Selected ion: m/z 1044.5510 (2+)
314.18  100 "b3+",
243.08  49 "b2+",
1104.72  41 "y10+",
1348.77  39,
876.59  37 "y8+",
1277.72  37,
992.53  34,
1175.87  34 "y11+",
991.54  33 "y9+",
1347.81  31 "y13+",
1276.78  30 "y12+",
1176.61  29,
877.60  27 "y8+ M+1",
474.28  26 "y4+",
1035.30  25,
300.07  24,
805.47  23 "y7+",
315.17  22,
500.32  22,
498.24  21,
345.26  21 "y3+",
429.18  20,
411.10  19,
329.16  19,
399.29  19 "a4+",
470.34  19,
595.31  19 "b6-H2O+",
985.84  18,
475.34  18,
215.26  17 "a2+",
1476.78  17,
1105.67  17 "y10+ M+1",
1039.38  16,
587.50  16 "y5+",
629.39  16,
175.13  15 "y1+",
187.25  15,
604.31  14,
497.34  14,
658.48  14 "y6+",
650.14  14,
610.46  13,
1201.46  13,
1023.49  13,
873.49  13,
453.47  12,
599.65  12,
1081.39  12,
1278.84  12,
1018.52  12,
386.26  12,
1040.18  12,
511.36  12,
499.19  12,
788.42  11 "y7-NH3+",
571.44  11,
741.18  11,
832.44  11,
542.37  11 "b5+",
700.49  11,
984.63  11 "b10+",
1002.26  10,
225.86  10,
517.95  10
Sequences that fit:
1) LEAIDAQATALDAFAIEGIR (prob. 99%)
Modified residues: none
Chemical formula: C92H150N24O31
Monoisotopic mass: 2087.0899 Da
Explained intensity: 46%
Bonds covered: 15 of 19
Protein match: propionyl-CoA carboxylase (KEC54_16665, A0AAX3W9I0)
Position in protein: 402-421
Species: Methylorubrum extorquens
Observed mass: 2087.087 Da
Order not shown by the fragments: L1-E2, I4-D5, A6-Q7, G18-I19

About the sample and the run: The specimen is from Methylorubrum extorquens PA1. Peptides were produced with trypsin as the protease. Instrument and fragmentation method: Orbitrap Fusion, HCD. Fragments were measured at unit resolution, so match them within 0.5 m/z.